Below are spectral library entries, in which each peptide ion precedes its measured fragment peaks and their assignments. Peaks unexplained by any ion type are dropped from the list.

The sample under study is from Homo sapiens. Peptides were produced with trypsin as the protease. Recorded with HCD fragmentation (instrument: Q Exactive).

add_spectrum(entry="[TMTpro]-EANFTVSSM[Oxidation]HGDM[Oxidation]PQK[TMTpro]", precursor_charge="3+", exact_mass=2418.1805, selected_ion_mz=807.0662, ions={1223.614: (93, "b9-CH4SO"), 1140.586: (152, "b8"), 1122.572: (156, "b8-H2O"), 1068.568: (116, "y7-CH4SO"), 1053.555: (130, "b7"), 995.510: (105, "y6"), 966.522: (259, "b6"), 948.511: (103, "b6-H2O"), 931.516: (340, "y6-CH4SO"), 874.496: (148, "y5-CH4SO"), 867.452: (475, "b5"), 849.442: (253, "b5-H2O"), 766.407: (393, "b4"), 759.467: (403, "y4-CH4SO"), 738.410: (151, "a4"), 676.430: (999, "y3"), 619.336: (539, "b3"), 591.342: (131, "a3"), 579.377: (141, "y2"), 566.790: (129, "y7^2"), 534.791: (163, "y7-CH4SO^2"), 505.293: (194, "b2"), 451.319: (613, "y1"), 434.257: (370, "b1"), 406.262: (105, "a1"), 338.719: (71, "y3^2"), 310.113: (116, "internal-HGD"), 305.214: (312, "intact tag"), 195.088: (102, "internal-HG"), 120.081: (278, "imm(F)"), 110.072: (970, "imm(H)")})
Confidence: very high, 99%

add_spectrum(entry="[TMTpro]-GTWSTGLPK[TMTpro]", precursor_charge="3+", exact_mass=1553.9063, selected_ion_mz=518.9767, ions={894.465: (220, "b6"), 876.455: (77, "b6-H2O"), 866.468: (24, "a6"), 837.444: (64, "b5"), 819.434: (49, "b5-H2O"), 736.397: (117, "b4"), 718.385: (99, "b4-H2O"), 708.401: (26, "a4"), 649.364: (194, "b3"), 631.352: (27, "b3-H2O"), 621.368: (115, "a3"), 548.373: (999, "y2"), 463.284: (563, "b2"), 451.320: (580, "y1"), 445.274: (80, "b2-H2O"), 435.289: (69, "a2"), 362.236: (122, "b1"), 305.215: (132, "intact tag"), 274.690: (338, "y2^2"), 159.092: (396, "imm(W)"), 159.077: (33, "internal-TG"), 141.066: (23, "internal-TG-H2O")})
Confidence: very high, 99%

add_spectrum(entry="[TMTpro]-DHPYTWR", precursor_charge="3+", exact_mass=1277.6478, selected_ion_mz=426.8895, ions={859.418: (18, "y6"), 722.361: (288, "y5"), 705.334: (34, "y5-NH3"), 625.308: (451, "y4"), 608.280: (30, "y4-NH3"), 607.299: (51, "y4-H2O"), 557.300: (142, "b2"), 539.289: (23, "b2-H2O"), 529.305: (142, "a2"), 462.245: (307, "y3"), 445.218: (48, "y3-NH3"), 444.236: (17, "y3-H2O"), 420.241: (731, "b1"), 392.246: (19, "a1"), 362.170: (51, "internal-PYT"), 361.684: (22, "y5^2"), 361.198: (80, "y2"), 344.173: (124, "y2-NH3"), 305.214: (64, "intact tag"), 288.134: (77, "internal-TW"), 279.154: (29, "b2^2"), 270.123: (17, "internal-TW-H2O"), 265.117: (32, "internal-YT"), 261.123: (79, "internal-PY"), 260.139: (104, "internal-TW-CO"), 237.124: (23, "internal-YT-CO"), 233.128: (258, "internal-PY-CO"), 175.119: (314, "y1"), 159.091: (145, "imm(W)"), 158.092: (78, "y1-NH3"), 136.076: (119, "imm(Y)"), 112.087: (47, "imm(R-NH3)"), 110.071: (999, "imm(H)")})
Confidence: very high, 99%

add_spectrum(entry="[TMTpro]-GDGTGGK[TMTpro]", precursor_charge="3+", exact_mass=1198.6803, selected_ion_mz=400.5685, ions={565.363: (395, "y3"), 534.284: (618, "b3"), 508.342: (448, "y2"), 506.291: (77, "a3"), 477.263: (811, "b2"), 451.320: (917, "y1"), 362.236: (671, "b1"), 334.241: (59, "a1"), 305.214: (999, "intact tag"), 254.674: (198, "y2^2"), 226.164: (456, "y1^2")})
Confidence: very high, 99%